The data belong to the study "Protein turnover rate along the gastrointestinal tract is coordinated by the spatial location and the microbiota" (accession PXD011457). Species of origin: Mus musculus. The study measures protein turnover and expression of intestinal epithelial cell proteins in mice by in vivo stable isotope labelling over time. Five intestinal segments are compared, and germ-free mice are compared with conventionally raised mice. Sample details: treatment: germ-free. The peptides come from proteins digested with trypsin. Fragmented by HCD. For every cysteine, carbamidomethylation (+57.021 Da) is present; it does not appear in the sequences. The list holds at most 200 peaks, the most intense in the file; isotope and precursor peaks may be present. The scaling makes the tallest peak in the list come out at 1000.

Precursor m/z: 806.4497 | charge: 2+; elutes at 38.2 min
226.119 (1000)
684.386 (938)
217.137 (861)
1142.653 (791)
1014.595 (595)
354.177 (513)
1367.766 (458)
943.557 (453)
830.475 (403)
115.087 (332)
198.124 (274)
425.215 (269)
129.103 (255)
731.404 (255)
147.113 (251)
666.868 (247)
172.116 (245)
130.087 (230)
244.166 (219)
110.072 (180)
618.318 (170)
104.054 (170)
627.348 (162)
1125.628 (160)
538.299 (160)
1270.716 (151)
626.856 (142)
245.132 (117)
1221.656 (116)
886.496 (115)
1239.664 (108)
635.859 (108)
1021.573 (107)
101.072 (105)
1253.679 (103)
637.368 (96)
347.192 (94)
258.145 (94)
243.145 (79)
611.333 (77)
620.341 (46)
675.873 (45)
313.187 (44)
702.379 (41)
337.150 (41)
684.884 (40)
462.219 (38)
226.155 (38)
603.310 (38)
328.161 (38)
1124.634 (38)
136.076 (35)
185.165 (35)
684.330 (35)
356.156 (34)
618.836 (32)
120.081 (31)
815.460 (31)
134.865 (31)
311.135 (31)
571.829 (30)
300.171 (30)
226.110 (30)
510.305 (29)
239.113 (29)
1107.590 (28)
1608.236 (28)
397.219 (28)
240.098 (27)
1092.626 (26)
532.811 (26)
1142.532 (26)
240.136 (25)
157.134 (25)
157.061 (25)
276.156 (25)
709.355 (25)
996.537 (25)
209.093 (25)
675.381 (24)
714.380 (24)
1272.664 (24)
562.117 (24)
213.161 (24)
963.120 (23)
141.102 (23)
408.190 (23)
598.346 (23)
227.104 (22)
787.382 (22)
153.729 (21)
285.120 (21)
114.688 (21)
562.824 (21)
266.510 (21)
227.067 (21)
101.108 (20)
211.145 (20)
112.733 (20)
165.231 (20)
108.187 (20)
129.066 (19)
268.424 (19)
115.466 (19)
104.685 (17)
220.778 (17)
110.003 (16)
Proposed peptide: MIPQQALVIRDAEK
Match probability: 0.99
Modified residues: none | Elemental formula: C70H122N20O21S | Precursor error: +2.1 ppm | Bond coverage: 12 of 13 | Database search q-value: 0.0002 | Protein: Potassium-transporting ATPase alpha chain 2 (Atp12a, Q9Z1W8) | Protein's organism: Mus musculus | Measured neutral mass: 1610.885 Da
Marked peaks:
ion	m/z
int(PQ)	226.119
y12^2	684.386
a2	217.137
y10	1142.653
y9	1014.595
int(PQQ)	354.177
y12	1367.766
y8	943.557
y7	830.475
int(PQ-28)	198.124
int(PQQA)	425.215
y1-18	129.103
y6	731.404
y1	147.113
y1-17	130.087
y5	618.318
imm. M	104.054
y11-17^2	627.348
y10-17	1125.628
int(PQQAL)	538.299
y11	1270.716
y11-18^2	626.856
b2	245.132
y11^2	635.859
imm. Q	101.072
y11-17	1253.679
int(PQQALV)	637.368
y3	347.192
y2-18	258.145
y12-17^2	675.873
int(QAL)	313.187
y12^2 isotope	684.884
y4	462.219
int(QQA)	328.161
y10-18	1124.634
int(LV-28)	185.165
y10^2	571.829
y2	276.156
y12-18^2	675.381
y6-17	714.380
int(LV)	213.161
y10-18^2	562.824
imm. K	101.108
int(IP)	211.145